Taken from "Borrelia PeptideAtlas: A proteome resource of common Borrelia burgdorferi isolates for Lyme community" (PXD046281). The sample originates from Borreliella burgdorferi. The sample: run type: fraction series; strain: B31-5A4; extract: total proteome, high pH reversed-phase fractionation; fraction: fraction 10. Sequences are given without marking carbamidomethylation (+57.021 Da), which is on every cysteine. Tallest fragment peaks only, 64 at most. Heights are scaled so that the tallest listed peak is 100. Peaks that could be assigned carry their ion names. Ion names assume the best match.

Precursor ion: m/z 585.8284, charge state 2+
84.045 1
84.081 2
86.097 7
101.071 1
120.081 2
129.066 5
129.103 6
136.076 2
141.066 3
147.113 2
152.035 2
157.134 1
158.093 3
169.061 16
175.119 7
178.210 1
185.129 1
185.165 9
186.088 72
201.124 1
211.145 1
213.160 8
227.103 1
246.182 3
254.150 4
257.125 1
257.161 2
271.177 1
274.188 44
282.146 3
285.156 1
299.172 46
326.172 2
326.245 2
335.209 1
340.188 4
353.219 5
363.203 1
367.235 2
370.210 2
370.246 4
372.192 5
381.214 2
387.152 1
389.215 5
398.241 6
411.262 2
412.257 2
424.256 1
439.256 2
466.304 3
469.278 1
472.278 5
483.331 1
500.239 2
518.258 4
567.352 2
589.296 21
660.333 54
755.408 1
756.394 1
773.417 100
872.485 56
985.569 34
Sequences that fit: no reliable match